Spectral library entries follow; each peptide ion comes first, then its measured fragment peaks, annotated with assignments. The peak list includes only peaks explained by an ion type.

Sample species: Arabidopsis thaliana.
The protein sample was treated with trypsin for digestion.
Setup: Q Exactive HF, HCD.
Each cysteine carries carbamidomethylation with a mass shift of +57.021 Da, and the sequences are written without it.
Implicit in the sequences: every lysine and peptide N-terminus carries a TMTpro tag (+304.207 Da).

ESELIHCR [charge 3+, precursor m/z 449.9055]
[
x=914.4507; ab=12; ion=y7+
x=827.4211; ab=4; ion=y6+
x=763.4153; ab=23; ion=b4+
x=735.4191; ab=10; ion=a4+
x=698.3762; ab=17; ion=y5+
x=650.3314; ab=100; ion=b3+
x=632.3210; ab=9; ion=b3-H2O+
x=622.3361; ab=29; ion=a3+
x=585.2925; ab=47; ion=y4+
x=568.2657; ab=5; ion=y4-NH3+
x=521.2892; ab=43; ion=b2+
x=503.2784; ab=18; ion=b2-H2O+
x=493.2943; ab=7; ion=a2+
x=472.2085; ab=97; ion=y3+
x=455.1815; ab=20; ion=y3-NH3+
x=434.2569; ab=43; ion=b1+
x=411.1796; ab=3; ion=internal IHC
x=406.2621; ab=7; ion=a1+
x=364.2338; ab=3; ion=internal LIH
x=335.1500; ab=42; ion=y2+
x=318.1234; ab=14; ion=y2-NH3+
x=305.2141; ab=16; ion=whole tag
x=298.0968; ab=14; ion=internal HC
x=293.1497; ab=4; ion=y4++
x=251.1505; ab=10; ion=internal IH
x=236.6081; ab=39; ion=y3++
x=223.1553; ab=3; ion=internal IH-CO
x=217.0820; ab=5; ion=internal SE
x=199.0716; ab=4; ion=internal SE-H2O
x=175.1191; ab=42; ion=y1+
x=158.0925; ab=6; ion=y1-NH3+
x=112.0873; ab=6; ion=R-NH3 immonium
x=110.0717; ab=56; ion=H immonium
x=102.0554; ab=35; ion=E immonium
]
ID confidence: 99%

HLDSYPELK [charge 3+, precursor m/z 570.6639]
[
x=790.4998; ab=20; ion=y4+
x=757.4170; ab=11; ion=b4+
x=739.4063; ab=8; ion=b4-H2O+
x=693.4470; ab=17; ion=y3+
x=670.3848; ab=15; ion=b3+
x=564.4047; ab=36; ion=y2+
x=555.3588; ab=6; ion=b2+
x=451.3202; ab=100; ion=y1+
x=442.2734; ab=50; ion=b1+
x=414.2786; ab=11; ion=a1+
x=379.2123; ab=19; ion=b4++
x=370.2070; ab=23; ion=b4-H2O++
x=335.6962; ab=42; ion=b3++
x=305.2145; ab=34; ion=whole tag
x=278.1824; ab=6; ion=b2++
x=227.1028; ab=23; ion=internal PE
x=221.6409; ab=12; ion=b1++
x=203.0663; ab=5; ion=internal DS
x=199.1080; ab=20; ion=internal PE-CO
x=136.0759; ab=58; ion=Y immonium
x=110.0718; ab=30; ion=H immonium
x=102.0555; ab=16; ion=E immonium
]
ID confidence: 99%

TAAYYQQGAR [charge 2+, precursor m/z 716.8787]
[
x=1027.4945; ab=49; ion=y9+
x=1002.5211; ab=23; ion=b6+
x=956.4570; ab=31; ion=y8+
x=885.4210; ab=24; ion=y7+
x=874.4628; ab=37; ion=b5+
x=846.4699; ab=9; ion=a5+
x=722.3585; ab=23; ion=y6+
x=711.3996; ab=100; ion=b4+
x=705.3326; ab=10; ion=y6-NH3+
x=683.4039; ab=15; ion=a4+
x=559.2903; ab=16; ion=y5+
x=548.3369; ab=65; ion=b3+
x=542.2688; ab=13; ion=y5-NH3+
x=477.2994; ab=29; ion=b2+
x=431.2357; ab=19; ion=y4+
x=414.2095; ab=25; ion=y4-NH3+
x=406.2620; ab=40; ion=b1+
x=378.2666; ab=11; ion=a1+
x=306.1442; ab=10; ion=internal AAY
x=305.2145; ab=37; ion=whole tag
x=303.1772; ab=18; ion=y3+
x=286.1509; ab=17; ion=y3-NH3+
x=257.1245; ab=16; ion=internal QGA
x=229.1295; ab=12; ion=y2-NH3+
x=175.1192; ab=86; ion=y1+
x=158.0926; ab=34; ion=y1-NH3+
x=136.0759; ab=82; ion=Y immonium
x=112.0873; ab=17; ion=R-NH3 immonium
x=101.0715; ab=22; ion=Q immonium
]
ID confidence: 99%

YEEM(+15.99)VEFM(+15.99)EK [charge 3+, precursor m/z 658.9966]
[
x=1101.5103; ab=6; ion=b6+
x=1037.5112; ab=6; ion=b6-CH4SO+
x=873.3979; ab=35; ion=b4+
x=810.4738; ab=12; ion=y4-CH4SO+
x=809.4002; ab=15; ion=b4-CH4SO+
x=726.3630; ab=50; ion=b3+
x=663.4006; ab=13; ion=y3-CH4SO+
x=597.3209; ab=26; ion=b2+
x=580.3624; ab=34; ion=y2+
x=562.3524; ab=31; ion=y2-H2O+
x=468.2783; ab=28; ion=b1+
x=451.3202; ab=100; ion=y1+
x=305.2144; ab=24; ion=whole tag
x=136.0760; ab=5; ion=Y immonium
x=120.0812; ab=25; ion=F immonium
x=102.0555; ab=21; ion=E immonium
]
ID confidence: 99%